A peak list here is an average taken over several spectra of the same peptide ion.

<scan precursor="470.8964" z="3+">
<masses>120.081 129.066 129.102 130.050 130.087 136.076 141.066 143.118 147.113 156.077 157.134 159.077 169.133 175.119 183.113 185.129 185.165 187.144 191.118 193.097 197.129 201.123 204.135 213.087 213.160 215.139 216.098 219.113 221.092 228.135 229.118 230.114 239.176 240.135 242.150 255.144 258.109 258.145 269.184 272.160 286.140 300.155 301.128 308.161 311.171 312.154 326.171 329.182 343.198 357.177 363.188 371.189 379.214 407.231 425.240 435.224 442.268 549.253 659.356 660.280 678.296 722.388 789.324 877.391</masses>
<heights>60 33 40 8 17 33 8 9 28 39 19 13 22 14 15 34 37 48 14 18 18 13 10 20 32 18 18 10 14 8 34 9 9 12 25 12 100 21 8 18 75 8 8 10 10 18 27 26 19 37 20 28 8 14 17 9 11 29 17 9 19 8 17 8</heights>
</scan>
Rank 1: TLGYVAQEGESEK (0.99)
PTMs: none
Elemental formula: C60H95N15O24
Bond coverage: 8 of 12
Stretches of unproven order: T1-L2, A6-Q7, G9-E10, S11-E12
Ion assignments:
| m/z | ion |
|---|---|
| 147.113 | y1 |
| 363.188 | y3 |
| 549.253 | y5 |
| 678.296 | y6 |
| 877.391 | y8 |
| 215.139 | b2 |
| 272.160 | b3 |
| 435.224 | b4 |
| 129.102 | y1-H2O |
| 130.087 | y1-NH3 |
| 258.145 | y2-H2O |
| 660.280 | y6-H2O |
| 789.324 | y7-NH3 |
| 197.129 | b2-H2O |
| 187.144 | a2 |
| 407.231 | a4 |
| 136.076 | immonium Y |

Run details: The sample comes from Escherichia coli. The data were collected using HCD fragmentation.